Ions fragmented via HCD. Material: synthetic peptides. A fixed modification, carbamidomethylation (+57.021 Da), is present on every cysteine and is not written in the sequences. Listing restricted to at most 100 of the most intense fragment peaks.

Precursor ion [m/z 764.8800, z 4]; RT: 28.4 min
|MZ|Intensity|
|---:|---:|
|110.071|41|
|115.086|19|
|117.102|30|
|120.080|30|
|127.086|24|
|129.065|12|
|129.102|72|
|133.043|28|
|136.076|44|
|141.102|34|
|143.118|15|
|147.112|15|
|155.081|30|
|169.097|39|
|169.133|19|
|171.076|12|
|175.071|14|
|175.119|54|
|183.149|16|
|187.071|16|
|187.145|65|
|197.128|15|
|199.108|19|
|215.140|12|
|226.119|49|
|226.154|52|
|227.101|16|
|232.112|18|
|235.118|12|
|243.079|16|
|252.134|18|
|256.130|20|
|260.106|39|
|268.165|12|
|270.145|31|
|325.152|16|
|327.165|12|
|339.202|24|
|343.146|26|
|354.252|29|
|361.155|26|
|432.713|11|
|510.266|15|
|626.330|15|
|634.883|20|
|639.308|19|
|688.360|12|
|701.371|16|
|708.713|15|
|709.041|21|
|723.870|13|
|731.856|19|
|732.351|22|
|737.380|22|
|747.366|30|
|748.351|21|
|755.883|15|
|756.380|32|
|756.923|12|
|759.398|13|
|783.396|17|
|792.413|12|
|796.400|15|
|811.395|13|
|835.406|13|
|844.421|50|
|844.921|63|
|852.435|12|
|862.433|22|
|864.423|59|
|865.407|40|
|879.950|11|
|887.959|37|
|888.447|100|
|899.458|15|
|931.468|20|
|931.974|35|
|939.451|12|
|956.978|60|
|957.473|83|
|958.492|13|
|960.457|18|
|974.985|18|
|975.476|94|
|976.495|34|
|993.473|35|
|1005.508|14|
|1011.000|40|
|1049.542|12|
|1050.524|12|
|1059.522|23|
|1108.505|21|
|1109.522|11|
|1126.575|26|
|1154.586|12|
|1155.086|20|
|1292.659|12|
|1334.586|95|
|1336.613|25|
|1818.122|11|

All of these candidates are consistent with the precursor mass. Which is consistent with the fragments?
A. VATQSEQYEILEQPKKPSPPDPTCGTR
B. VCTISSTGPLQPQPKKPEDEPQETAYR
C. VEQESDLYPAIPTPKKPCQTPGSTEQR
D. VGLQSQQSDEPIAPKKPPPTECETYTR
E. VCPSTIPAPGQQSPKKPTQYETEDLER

B, which is VCTISSTGPLQPQPKKPEDEPQETAYR.

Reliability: 0.99
Annotated peaks: 1334.586 y11 | 957.473 y16++ M+1 | 844.921 y14++ M+1 | 956.978 y16++ | 864.423 y7 | 175.119 y1 | 844.421 y14++ | 136.076 immonium Y | 260.106 b2 | 993.473 y8 | 354.252 int(PKK) | 133.043 immonium C(cam) | 343.146 b3-H2O | 1126.575 b11-H2O | 361.155 b3 | 339.202 int(PLQ) | 732.351 y12++ M+1 | 1108.505 y9 | 256.130 int(TGP) | 1155.086 y20++ M+1 | 639.308 y5 | 731.856 y12++ | 232.112 a2 | 899.458 y24+++ | 510.266 y4 | 835.406 y14-H2O++ | 1154.586 y20++ | 268.165 int(GPL) | 432.713 y7++